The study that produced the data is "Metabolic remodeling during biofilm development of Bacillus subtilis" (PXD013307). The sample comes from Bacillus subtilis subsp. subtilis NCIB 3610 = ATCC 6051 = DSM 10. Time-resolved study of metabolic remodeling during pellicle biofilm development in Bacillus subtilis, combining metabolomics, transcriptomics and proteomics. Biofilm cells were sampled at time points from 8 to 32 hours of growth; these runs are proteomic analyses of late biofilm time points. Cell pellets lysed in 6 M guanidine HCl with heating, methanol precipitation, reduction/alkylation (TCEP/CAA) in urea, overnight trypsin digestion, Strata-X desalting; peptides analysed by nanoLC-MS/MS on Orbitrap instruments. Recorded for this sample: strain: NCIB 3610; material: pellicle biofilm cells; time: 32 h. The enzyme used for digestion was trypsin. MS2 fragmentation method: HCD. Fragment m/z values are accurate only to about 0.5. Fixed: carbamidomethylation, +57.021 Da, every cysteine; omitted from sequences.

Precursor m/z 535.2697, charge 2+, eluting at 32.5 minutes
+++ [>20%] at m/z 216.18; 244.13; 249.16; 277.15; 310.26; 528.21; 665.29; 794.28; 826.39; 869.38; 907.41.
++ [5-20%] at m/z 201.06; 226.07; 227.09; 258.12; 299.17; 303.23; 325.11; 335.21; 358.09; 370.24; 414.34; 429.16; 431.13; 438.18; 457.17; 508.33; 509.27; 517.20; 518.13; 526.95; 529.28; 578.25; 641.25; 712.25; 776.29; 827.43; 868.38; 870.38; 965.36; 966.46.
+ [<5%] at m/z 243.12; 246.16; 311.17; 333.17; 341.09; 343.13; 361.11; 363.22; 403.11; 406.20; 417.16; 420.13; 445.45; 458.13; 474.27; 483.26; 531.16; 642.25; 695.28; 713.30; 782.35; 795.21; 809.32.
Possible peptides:
1) NENAIAFYK (99%)
Calculated monoisotopic mass: 1068.5240 Da; Share of listed intensity explained: 30%; Cleavages seen: 6 of 8; Protein match: Spermidine/spermine N(1)-acetyltransferase (paiA, P21340)
Fragment assignments: 310.26 is y2, 457.17 is y3, 528.21 is y4, 641.25 is y5, 712.25 is y6, 826.39 is y7, 244.13 is b2, 358.09 is b3, 429.16 is b4, 695.28 is y6-NH3, 809.32 is y7-NH3, 226.07 is b2-H2O, 341.09 is b3-NH3, 216.18 is a2, 458.13 is y3 M+1, 529.28 is y4 M+1, 642.25 is y5 M+1, 713.30 is y6 M+1, 827.43 is y7 M+1